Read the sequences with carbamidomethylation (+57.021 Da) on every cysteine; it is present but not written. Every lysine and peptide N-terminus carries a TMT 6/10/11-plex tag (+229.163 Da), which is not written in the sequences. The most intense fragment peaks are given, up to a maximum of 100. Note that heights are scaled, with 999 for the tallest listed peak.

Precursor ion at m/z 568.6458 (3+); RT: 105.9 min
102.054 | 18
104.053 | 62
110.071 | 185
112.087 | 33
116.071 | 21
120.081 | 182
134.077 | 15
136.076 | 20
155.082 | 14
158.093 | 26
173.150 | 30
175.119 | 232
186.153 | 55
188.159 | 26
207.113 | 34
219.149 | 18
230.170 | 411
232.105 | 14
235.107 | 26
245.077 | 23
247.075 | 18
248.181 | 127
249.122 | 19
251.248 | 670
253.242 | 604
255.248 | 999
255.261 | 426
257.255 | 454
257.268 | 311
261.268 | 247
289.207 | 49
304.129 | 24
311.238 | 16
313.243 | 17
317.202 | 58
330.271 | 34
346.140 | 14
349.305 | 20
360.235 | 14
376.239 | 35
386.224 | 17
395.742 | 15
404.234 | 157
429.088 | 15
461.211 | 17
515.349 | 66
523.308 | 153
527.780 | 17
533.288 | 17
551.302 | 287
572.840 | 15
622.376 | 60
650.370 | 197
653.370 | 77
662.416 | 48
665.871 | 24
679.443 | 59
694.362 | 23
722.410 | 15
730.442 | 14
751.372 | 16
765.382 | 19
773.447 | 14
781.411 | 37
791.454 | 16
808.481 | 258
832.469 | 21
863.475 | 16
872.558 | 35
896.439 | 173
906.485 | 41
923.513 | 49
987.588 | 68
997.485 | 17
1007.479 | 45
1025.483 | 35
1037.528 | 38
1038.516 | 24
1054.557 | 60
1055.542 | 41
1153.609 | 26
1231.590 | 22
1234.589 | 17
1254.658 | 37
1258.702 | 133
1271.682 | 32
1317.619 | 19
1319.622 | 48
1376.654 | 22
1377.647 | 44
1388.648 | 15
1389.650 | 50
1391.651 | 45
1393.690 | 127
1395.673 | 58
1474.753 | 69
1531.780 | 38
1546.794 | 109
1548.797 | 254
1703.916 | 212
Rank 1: SSFVMDEFKR
Certainty: confident, 99%
PTMs: only the fixed ones
Elemental formula: C71[13C]8H124N16[15N]2O21S
Calculated mass: 1702.9118 Da
Precursor mass error: +2.2 ppm
Intensity explained: 35%
Bonds covered: 8 of 9
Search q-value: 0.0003
Peak assignments:
175.12	y(1)
679.44	y(3)
808.48	y(4)
923.51	y(5)
1054.56	y(6)
527.78	y(6)++
1153.61	y(7)
694.36	y(9)++
317.20	b(1)
404.23	b(2)
551.30	b(3)
650.37	b(4)
781.41	b(5)
896.44	b(6)
1025.48	b(7)
158.09	y(1)-NH3
515.35	y(2)-NH3
662.42	y(3)-NH3
791.45	y(4)-NH3
395.74	y(4)-H2O++
906.49	y(5)-NH3
1037.53	y(6)-NH3
386.22	b(2)-H2O
533.29	b(3)-H2O
1007.48	b(7)-H2O
289.21	a(1)
376.24	a(2)
523.31	a(3)
622.38	a(4)
997.49	a(7)
1703.92	parent
346.14	internal VMD
102.05	Imm-E
104.05	Imm-M
112.09	Imm-R-NH3
120.08	Imm-F
230.17	whole tag

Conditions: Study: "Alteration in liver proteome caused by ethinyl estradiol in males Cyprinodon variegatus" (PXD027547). Taxon: Cyprinodon variegatus. Recorded for this sample: run type: fraction series; material: liver; sex: male; TMT mix: 5 ethinyl estradiol 100 ng/L pools and 5 solvent control (DMSO) pools; time: 7 days exposure. The peptides come from proteins digested with trypsin. The instrument was LTQ Orbitrap Elite.